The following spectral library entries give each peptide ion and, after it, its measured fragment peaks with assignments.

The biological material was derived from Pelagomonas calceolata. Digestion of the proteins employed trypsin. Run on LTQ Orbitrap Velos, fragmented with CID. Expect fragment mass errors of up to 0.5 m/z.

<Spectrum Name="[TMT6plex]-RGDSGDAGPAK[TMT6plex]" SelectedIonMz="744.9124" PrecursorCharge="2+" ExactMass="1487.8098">
<mass_to_charge>230.22 344.13 376.15 386.18 541.20 544.30 558.30 559.23 601.33 602.30 628.25 630.73 650.64 654.62 659.64 666.23 668.14 671.39 672.38 673.38 681.96 692.56 702.35 708.86 714.72 720.71 799.30 800.37 817.38 818.33 931.46 932.49 945.43 1103.53 1113.59 1330.71 1331.73 1332.72 1333.65 1334.66</mass_to_charge>
<h>6 8 10 10 7 9 28 7 7 4 10 9 5 5 4 9 8 5 100 28 4 9 5 10 12 8 6 11 78 26 23 10 4 5 5 7 16 6 7 7</h>
<ion>"" "" "y1+" "b1+" "b3-NH3+" "y3+" "b3+" "b3+ isotope" "y4+" "" "b4-NH3+" "" "" "" "" "" "" "" "y5+" "y5+ isotope" "" "" "b5+" "" "" "" "b6-H2O+" "b6-NH3+" "b6+" "b6+ isotope" "y8+" "y8+ isotope" "b8+" "y10+" "b10+" "" "" "" "" ""</ion>
</Spectrum>
Confidence in the match: high, 99%

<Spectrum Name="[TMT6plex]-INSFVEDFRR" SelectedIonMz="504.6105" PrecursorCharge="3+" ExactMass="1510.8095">
<mass_to_charge>175.22 230.11 239.66 240.52 256.11 274.33 289.14 297.13 330.44 343.39 371.17 372.43 376.27 389.10 404.18 411.48 418.49 448.29 451.18 519.28 526.33 544.37 545.47 560.68 577.12 632.31 669.76 674.58 675.43 677.54 678.17 678.83 679.68 691.44 692.50 705.60 706.58 790.71 1034.79 1035.63</mass_to_charge>
<h>25 40 79 12 19 16 15 18 12 12 98 10 40 37 43 15 21 11 12 27 11 39 11 13 20 11 51 11 21 77 66 100 19 27 14 21 11 12 30 12</h>
<ion>"y1+" "" "y3++" "" "" "" "" "y4++" "" "b1+" "" "" "" "" "" "y6++" "" "" "" "y8-H2O++" "b3-H2O+" "b3+" "b3+ isotope" "" "" "" "b9++" "b4-NH3+" "" "" "" "" "" "b4+" "b4+ isotope" "" "" "b5+" "b7+" "b7+ isotope"</ion>
</Spectrum>
Confidence in the match: high, 99%

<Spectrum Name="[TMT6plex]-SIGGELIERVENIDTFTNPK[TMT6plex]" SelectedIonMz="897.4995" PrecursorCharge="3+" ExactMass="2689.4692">
<mass_to_charge>376.32 473.35 474.39 593.07 667.43 673.42 688.53 707.05 707.69 764.21 786.50 807.12 820.81 829.31 832.27 835.33 836.59 869.55 899.68 919.98 928.87 936.63 937.60 993.44 1002.87 1009.60 1028.61 1030.85 1051.69 1053.24 1110.31 1131.64 1187.63 1188.57 1231.85 1258.89 1259.64 1260.70 1267.18 1268.33</mass_to_charge>
<h>21 85 14 31 18 27 19 33 20 48 26 23 31 15 31 16 20 30 19 14 23 78 35 13 14 14 21 15 16 33 100 30 17 16 22 14 20 21 43 81</h>
<ion>"y1+" "y2+" "y2+ isotope" "b9++" "" "b5+" "y4+" "b11++" "" "b12++" "b6+" "" "b13++" "" "y12++" "" "" "" "b7+" "b15-NH3++ or b15-H2O++" "b15++" "y6+" "y6+ isotope" "" "" "y15++" "b8+" "" "y7+" "" "" "" "y19++" "" "" "" "" "y9-H2O+" "" ""</ion>
</Spectrum>
Confidence in the match: high, 99%

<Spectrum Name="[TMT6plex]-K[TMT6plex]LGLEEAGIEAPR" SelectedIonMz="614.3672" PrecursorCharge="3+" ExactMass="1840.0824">
<mass_to_charge>230.18 272.22 343.24 350.97 376.30 379.48 422.15 435.76 475.53 486.41 500.54 506.38 550.99 565.00 565.73 577.45 578.53 622.46 623.61 628.97 629.73 636.85 642.53 669.65 671.78 685.72 693.59 713.51 750.23 751.31 778.57 784.87 785.62 786.40 806.90 841.95 842.63 843.45 844.20 845.00</mass_to_charge>
<h>16 24 48 20 37 38 30 25 20 25 65 17 27 92 33 23 17 41 16 87 48 17 20 16 20 42 15 33 100 23 17 56 76 20 18 15 99 69 51 23</h>
<ion>"" "y2+" "y3+" "b2++" "" "b3++" "y8++" "b4++" "" "y9++" "b5++" "" "" "b6++" "" "" "" "" "" "b8++" "" "" "y6+" "" "" "b9++" "" "y7+" "b10++" "" "" "" "b11++" "" "" "" "y8+" "y8+ isotope" "" ""</ion>
</Spectrum>
Confidence in the match: high, 99%